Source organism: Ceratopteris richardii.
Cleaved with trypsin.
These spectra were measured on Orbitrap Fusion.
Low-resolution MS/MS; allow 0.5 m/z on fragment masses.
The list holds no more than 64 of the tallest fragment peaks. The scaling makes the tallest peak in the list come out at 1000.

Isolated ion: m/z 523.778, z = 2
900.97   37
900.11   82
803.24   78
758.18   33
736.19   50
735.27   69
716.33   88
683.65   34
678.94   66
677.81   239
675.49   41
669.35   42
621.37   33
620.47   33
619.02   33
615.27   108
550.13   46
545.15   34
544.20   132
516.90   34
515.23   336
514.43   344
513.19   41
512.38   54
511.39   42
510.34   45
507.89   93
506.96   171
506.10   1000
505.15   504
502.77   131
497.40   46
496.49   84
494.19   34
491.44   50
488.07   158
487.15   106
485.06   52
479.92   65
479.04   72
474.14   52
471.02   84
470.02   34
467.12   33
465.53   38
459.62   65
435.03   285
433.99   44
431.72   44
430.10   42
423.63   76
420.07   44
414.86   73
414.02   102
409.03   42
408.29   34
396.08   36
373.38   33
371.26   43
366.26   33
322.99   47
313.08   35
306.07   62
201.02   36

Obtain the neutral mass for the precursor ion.
1045.541 Da, i.e. (m/z − 1.00728) × 2.

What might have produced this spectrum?
AGDSTAGNILK (prob. 99%)

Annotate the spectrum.
313.08 [b4-H2O], 414.02 [b5-H2O], 485.06 [b6-H2O], 487.15 [y4], 488.07 [y10^2+], 514.43 [parent-H2O^2+], 544.20 [y5], 545.15 [y5 isotope], 615.27 [y6], 716.33 [y7], 803.24 [y8], 900.11 [b10], 900.97 [b10 isotope]

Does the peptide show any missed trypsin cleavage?
No missed sites.

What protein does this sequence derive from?
NADP-dependent oxidoreductase domain-containing protein (KP509_06G066700, A0A8T2UJ66), residues 9 to 19.